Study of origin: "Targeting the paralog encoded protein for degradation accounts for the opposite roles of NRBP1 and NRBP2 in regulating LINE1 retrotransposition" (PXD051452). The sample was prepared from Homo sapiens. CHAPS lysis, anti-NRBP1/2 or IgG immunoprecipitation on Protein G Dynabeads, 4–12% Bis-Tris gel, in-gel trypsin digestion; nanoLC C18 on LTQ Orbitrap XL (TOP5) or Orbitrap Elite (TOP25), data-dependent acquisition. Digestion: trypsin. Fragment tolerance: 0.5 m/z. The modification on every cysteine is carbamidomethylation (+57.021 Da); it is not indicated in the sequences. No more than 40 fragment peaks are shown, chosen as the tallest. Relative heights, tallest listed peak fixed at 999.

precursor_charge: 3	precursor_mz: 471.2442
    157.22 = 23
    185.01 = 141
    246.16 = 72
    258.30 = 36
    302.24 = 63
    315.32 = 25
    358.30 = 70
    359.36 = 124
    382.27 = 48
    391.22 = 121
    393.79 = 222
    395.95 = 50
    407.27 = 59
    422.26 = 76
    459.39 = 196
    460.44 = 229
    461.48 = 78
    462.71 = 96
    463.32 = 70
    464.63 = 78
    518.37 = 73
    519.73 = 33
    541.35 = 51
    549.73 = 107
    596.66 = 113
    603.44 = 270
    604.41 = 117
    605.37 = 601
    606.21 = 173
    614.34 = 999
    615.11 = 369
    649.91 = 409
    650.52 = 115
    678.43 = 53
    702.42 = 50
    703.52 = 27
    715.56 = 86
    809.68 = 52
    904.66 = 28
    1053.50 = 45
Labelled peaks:
246.16 → y2+
359.36 → y3+
603.44 → y5+
302.24 → y5++
702.42 → y6+
904.66 → y8+
549.73 → y10++
614.34 → y11++
649.91 → y12++
185.01 → b2+
809.68 → b8+
462.71 → b9++
1053.50 → b10+
605.37 → y11-H2O++
518.37 → b10-H2O++
604.41 → y5+ M+1
703.52 → y6+ M+1
Best candidate: LAQ(+0.98)GHTTVDELAR
Chance of being right: 98%
Molecular formula: C59H98N18O22
Calculated monoisotopic mass: 1410.7103 Da
Mass error: +0.3 ppm
Matched intensity: 58%
Species: Homo sapiens
Neutral mass: 1410.711 Da
Residues whose order the peaks leave open: G4-H5, A12-R13